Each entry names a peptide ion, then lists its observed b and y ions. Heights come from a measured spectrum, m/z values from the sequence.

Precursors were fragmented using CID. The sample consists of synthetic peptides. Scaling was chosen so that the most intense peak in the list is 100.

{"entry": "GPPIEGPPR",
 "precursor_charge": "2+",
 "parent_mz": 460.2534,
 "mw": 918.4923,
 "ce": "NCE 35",
 "mz": [155.081,175.119,252.134,272.172,365.218,369.224,383.216,426.246,431.743,494.261,551.282,555.289,668.373,745.388,765.425],
 "intensity": [16,1,7,1,15,29,35,60,7,41,22,33,13,1,100],
 "label": ["b2+","y1+","b3+","y2+","b4+","y3+","y7++","y4+","y8++","b5+","b6+","y5+","y6+","b8+","y7+"]}

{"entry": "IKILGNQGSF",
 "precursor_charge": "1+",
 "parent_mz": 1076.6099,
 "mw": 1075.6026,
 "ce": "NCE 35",
 "mz": [355.270,438.198,468.354,525.376,552.241,609.263,639.419,722.347,767.477,824.499,835.431,911.531,963.526],
 "intensity": [4,6,6,11,5,25,19,66,39,28,40,100,13],
 "label": ["b3+","y4+","b4+","b5+","y5+","y6+","b6+","y7+","b7+","b8+","y8+","b9+","y9+"]}

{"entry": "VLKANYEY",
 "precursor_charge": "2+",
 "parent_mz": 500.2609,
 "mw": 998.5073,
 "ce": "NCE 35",
 "mz": [182.081,213.160,311.124,341.255,345.203,409.724,412.292,474.187,526.335,588.230,659.267,689.398,787.362,818.441,900.446],
 "intensity": [49,19,5,4,2,39,3,10,10,2,9,18,70,100,6],
 "label": ["y1+","b2+","y2+","b3+","b6++","b7++","b4+","y3+","b5+","y4+","y5+","b6+","y6+","b7+","y7+"]}

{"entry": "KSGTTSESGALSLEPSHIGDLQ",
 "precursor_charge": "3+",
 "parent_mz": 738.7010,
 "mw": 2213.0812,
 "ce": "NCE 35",
 "mz": [260.160,341.680,374.203,375.187,432.209,433.722,475.251,498.243,510.254,545.293,553.770,554.785,562.283,598.301,610.312,654.843,674.833,682.352,690.362,691.326,723.360,762.389,766.876,769.384,778.358,835.379,866.437,870.426,891.947,906.416,920.950,971.474,977.971,995.479,1019.500,1034.513,1043.500,1106.532,1108.563,1195.595,1219.616,1348.659],
 "intensity": [2,1,4,1,2,14,1,2,3,7,5,4,1,8,10,3,68,9,4,2,4,2,5,2,2,9,73,2,10,3,7,2,20,22,6,100,4,4,4,3,3,6],
 "label": ["y2+","y6++","b4+","y3+","y4+","y8++","b5+","y9++","b11++","y5+","b12++","y10++","b6+","y11++","b13++","y12++","b14++","y6+","y13++","b7+","b15++","y15++","b16++","y7+","b8+","b9+","y8+","y17++","b18++","b10+","y18++","y19++","b20++","y9+","b11+","b21++","y21++","b12+","y10+","y11+","b13+","b14+"]}

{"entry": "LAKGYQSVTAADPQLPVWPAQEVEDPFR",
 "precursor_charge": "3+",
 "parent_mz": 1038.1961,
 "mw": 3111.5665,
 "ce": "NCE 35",
 "mz": [419.240,534.267,545.762,594.288,651.838,661.367,663.310,687.328,715.867,736.862,748.399,762.378,772.409,785.388,820.936,841.930,847.467,870.470,891.421,905.960,948.515,954.486,963.510,1012.036,1019.552,1047.555,1083.037,1090.516,1111.584,1133.561,1176.105,1187.569,1205.616,1225.639,1226.611,1290.640,1302.669,1347.674,1373.648,1400.682,1430.727,1469.735,1472.717,1543.812,1569.770,1682.854,1739.933,1926.012],
 "intensity": [14,6,1,9,1,3,7,27,6,1,2,6,20,74,4,19,11,17,6,4,6,88,39,20,14,1,4,18,3,8,3,100,49,1,6,5,1,8,27,1,8,2,4,33,65,2,5,2],
 "label": ["y3+","y4+","y9++","y10++","b13++","b6+","y5+","y11++","b14++","y12++","b7+","y6+","b15++","y13++","b16++","y14++","b8+","b17++","y7+","y15++","b9+","y16++","b18++","b19++","b10+","b20++","y19++","y9+","b21++","y20++","b22++","y10+","b12+","b23++","y22++","y23++","b13+","b25++","y11+","y25++","b14+","b27++","y12+","b15+","y13+","y14+","b17+","b18+"]}